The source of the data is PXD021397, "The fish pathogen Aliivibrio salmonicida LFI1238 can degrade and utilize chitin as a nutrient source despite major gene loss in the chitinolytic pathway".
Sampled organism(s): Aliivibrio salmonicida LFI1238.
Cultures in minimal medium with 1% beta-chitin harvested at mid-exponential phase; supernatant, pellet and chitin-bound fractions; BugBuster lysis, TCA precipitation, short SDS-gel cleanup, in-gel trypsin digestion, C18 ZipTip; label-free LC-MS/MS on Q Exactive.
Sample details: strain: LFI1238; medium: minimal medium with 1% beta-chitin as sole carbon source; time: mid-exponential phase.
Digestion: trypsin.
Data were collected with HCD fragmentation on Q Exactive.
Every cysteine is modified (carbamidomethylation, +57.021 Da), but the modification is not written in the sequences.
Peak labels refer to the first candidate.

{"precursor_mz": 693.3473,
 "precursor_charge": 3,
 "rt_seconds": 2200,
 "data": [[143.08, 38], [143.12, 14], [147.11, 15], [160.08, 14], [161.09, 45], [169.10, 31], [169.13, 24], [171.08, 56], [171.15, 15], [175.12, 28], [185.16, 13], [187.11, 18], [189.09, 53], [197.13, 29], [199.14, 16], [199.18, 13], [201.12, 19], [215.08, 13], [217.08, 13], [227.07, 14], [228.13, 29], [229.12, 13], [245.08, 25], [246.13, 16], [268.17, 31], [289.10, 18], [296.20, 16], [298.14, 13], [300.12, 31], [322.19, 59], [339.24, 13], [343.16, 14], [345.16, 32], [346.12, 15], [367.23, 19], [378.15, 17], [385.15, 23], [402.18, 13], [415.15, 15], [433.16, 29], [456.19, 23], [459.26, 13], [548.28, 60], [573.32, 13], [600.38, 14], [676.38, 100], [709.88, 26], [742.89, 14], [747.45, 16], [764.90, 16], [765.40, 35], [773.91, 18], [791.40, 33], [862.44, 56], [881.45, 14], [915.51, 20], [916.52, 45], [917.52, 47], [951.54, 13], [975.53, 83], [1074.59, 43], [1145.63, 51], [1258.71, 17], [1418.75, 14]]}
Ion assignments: y1 = 175.12 | y2 = 322.19 | y4 = 548.28 | y5 = 676.38 | y6 = 791.40 | y7 = 862.44 | y8 = 975.53 | y9 = 1074.59 | y10 = 1145.63 | y10^2 = 573.32 | y11 = 1258.71 | y12 = 1418.75 | y12^2 = 709.88 | y13^2 = 773.91 | b2 = 189.09 | b4 = 433.16 | y13-H2O^2 = 764.90 | y13-NH3^2 = 765.40 | b2-H2O = 171.08 | b3-H2O = 300.12 | b4-H2O = 415.15 | a2 = 161.09 | int ED-CO = 217.08 | int ED-H2O = 227.07 | int VQ = 228.13 | int ED = 245.08 | int QC = 289.10 | int DVQ = 343.16 | int CLA = 345.16 | int TED = 346.12 | int QCL = 402.18
Possible peptides:
1. STEDVQCLAVLADKPEFR [near certain]
Mods: only the fixed ones
Molecular formula: C89H144N24O31S
Precursor error: +2.4 ppm
Explained intensity: 62%
Cleavages seen: 14 of 17
Taxon: Aliivibrio salmonicida
Observed mass: 2077.020 Da
Stretches of unproven order: S1-T2, E3-D4, P15-E16